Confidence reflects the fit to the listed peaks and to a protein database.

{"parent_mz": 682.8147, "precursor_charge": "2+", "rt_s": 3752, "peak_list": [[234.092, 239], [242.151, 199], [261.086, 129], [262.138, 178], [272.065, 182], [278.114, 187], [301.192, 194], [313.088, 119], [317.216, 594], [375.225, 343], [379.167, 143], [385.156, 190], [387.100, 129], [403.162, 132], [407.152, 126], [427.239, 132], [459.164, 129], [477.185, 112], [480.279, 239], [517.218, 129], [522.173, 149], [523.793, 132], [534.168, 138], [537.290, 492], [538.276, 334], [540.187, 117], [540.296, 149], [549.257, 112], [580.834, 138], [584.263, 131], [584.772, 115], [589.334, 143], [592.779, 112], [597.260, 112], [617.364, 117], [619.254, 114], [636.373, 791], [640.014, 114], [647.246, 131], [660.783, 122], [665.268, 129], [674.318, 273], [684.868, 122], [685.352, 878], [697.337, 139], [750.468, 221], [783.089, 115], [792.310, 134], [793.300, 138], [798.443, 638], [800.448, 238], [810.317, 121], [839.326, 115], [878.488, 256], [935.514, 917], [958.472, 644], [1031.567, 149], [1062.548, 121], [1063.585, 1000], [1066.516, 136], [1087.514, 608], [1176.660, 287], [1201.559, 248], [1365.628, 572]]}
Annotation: 261.086 b2-NH3; 262.138 y2; 278.114 b2; 375.225 y3; 379.167 a3; 407.152 b3; 685.352 y5; 798.443 y6; 810.317 b6-NH3; 958.472 y7; 1087.514 y8; 1201.559 y9
ID: YNEC[+57.0215]IFYLDK
How sure: high
Mods: carbamidomethylation on C4
Elemental formula: C63H89N13O19S
Calculated mass: 1363.6118 Da
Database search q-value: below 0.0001
Species: Flavobacterium johnsoniae
Measured neutral mass: 1363.615 Da
Probably co-isolated: SVIQGEIGVYGIK, charge 2, m/z 681.88; its peaks: 317.216 y3; 480.279 y4; 636.373 y6; 1063.585 y10; 1176.660 y11

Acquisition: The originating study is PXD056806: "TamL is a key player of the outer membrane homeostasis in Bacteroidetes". Sample source (organism): Flavobacterium johnsoniae. Recorded for this sample: medium: CYE medium. Proteolysis: trypsin. The instrument in this experiment was timsTOF Pro.